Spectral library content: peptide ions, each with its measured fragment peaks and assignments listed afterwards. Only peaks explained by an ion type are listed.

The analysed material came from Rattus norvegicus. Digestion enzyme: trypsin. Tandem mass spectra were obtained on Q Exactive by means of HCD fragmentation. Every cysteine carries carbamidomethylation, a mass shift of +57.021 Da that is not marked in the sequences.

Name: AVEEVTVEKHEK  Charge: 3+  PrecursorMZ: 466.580
	969.5344 = 14 <y8>
	870.4664 = 32 <y7>
	769.4168 = 18 <y6>
	670.3543 = 21 <y5>
	652.3316 = 4 <y5-18>
	614.3185 = 6 <y10^2>
	605.3069 = 8 <y10-18^2>
	541.3063 = 7 <y4>
	485.2808 = 4 <y8^2>
	435.7379 = 7 <y7^2>
	413.2133 = 15 <y3>
	395.2037 = 7 <y3-18>
	358.1594 = 6 <internal-VEE>
	340.1519 = 4 <internal-VEE-18>
	276.1581 = 6 <y2>
	258.1450 = 11 <y2-18>
	171.1127 = 26 <b2>
	147.1128 = 29 <y1>
	143.1178 = 100 <a2>
Certainty: 99%

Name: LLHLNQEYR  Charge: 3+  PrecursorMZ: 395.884
	822.4138 = 21 <y6>
	805.3834 = 27 <y6-17>
	692.3091 = 12 <y5-17>
	595.2806 = 9 <y4>
	578.2576 = 16 <y4-17>
	478.2778 = 8 <internal-LHLN>
	467.2250 = 27 <y3>
	449.2152 = 24 <y3-18>
	364.2329 = 50 <b3>
	346.2223 = 8 <b3-18>
	338.1819 = 100 <y2>
	321.1546 = 10 <y2-17>
	251.1501 = 86 <internal-LH>
	223.1558 = 29 <internal-LH-28>
	199.1799 = 10 <a2>
	175.1189 = 62 <y1>
	158.0932 = 19 <y1-17>
Certainty: 90%
Not ruled out: LHLLNQEYR [10%]

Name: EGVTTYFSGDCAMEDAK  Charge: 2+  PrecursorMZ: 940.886
	1595.6161 = 19 <y14>
	1494.5913 = 27 <y13>
	1393.5482 = 61 <y12>
	1230.4750 = 100 <y11>
	1083.4061 = 92 <y10>
	996.3729 = 43 <y9>
	824.3264 = 23 <y7>
	664.2996 = 15 <y6>
	633.2853 = 11 <b6-18>
	593.2598 = 19 <y5>
	470.2237 = 14 <b5-18>
	462.2218 = 22 <y4>
	387.1886 = 12 <b4>
	369.1770 = 24 <b4-18>
	333.1779 = 21 <y3>
	316.1487 = 31 <y3-17>
	286.1396 = 26 <b3>
	268.1290 = 15 <b3-18>
	265.1206 = 12 <internal-TY>
	258.1455 = 16 <a3>
	218.1500 = 26 <y2>
	201.1236 = 17 <y2-17>
	187.0718 = 57 <b2>
	169.0608 = 14 <b2-18>
	159.0759 = 6 <a2>
	157.0970 = 8 <internal-GV>
	147.1131 = 16 <y1>
Certainty: 99%

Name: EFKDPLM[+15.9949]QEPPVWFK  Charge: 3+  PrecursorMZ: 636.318
	1030.5356 = 6 <y8>
	1013.5125 = 7 <y8-17>
	987.4592 = 5 <b8-18>
	884.4660 = 5 <y7-18>
	859.3978 = 10 <b7-18>
	773.4340 = 100 <y6>
	730.3764 = 6 <b6>
	712.3648 = 40 <b6-18>
	676.3806 = 21 <y5>
	627.3249 = 5 <internal-PPVWF>
	599.2832 = 9 <b5-18>
	520.2426 = 4 <b4>
	502.2287 = 18 <b4-18>
	480.2607 = 27 <y3>
	454.2678 = 4 <internal-KDPL>
	430.2045 = 3 <b7-18^2>
	405.1432 = 5 <internal-M[+15.9949]QE>
	387.2167 = 7 <y6^2>
	383.2097 = 4 <internal-PVW>
	358.1783 = 4 <internal-PLM[+15.9949]>
	294.1807 = 20 <y2>
	276.1021 = 11 <internal-M[+15.9949]Q>
	258.1084 = 9 <internal-QE>
	249.1235 = 17 <a2>
	244.1301 = 4 <internal-KD>
	240.0979 = 4 <internal-QE-18>
	213.0883 = 6 <internal-DP>
	211.1441 = 4 <internal-PL>
	197.1295 = 7 <internal-PV>
	183.1503 = 7 <internal-PL-28>
	169.1339 = 6 <internal-PV-28>
	159.0916 = 8 <immonium W>
	147.1128 = 13 <y1>
Certainty: 99%

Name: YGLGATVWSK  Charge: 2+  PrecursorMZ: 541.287
	918.5029 = 54 <y9>
	900.4896 = 3 <y9-18>
	861.4799 = 22 <y8>
	748.3979 = 100 <y7>
	730.3895 = 7 <y7-18>
	691.3760 = 15 <y6>
	620.3404 = 21 <y5>
	532.7756 = 3 <prec-17^2>
	519.2910 = 15 <y4>
	450.7485 = 2 <y9-18^2>
	420.2238 = 52 <y3>
	402.2145 = 4 <y3-18>
	391.1974 = 4 <b4>
	387.2041 = 3 <internal-TVW>
	334.1743 = 4 <b3>
	329.1815 = 12 <internal-GATV>
	286.1526 = 3 <internal-VW>
	274.1200 = 4 <internal-WS>
	242.1500 = 4 <internal-LGA>
	234.1448 = 26 <y2>
	230.1146 = 6 <internal-GAT>
	228.1340 = 7 <internal-GLG>
	221.0921 = 68 <b2>
	216.1341 = 4 <y2-18>
	212.1039 = 9 <internal-GAT-18>
	201.1235 = 17 <internal-TV>
	193.0972 = 24 <a2>
	173.1286 = 10 <internal-TV-28>
	173.0919 = 8 <internal-AT>
	171.1123 = 12 <internal-GL>
	159.0917 = 14 <immonium W>
	155.0814 = 6 <internal-AT-18>
	147.1128 = 15 <y1>
	143.1178 = 11 <internal-GL-28>
Certainty: 99%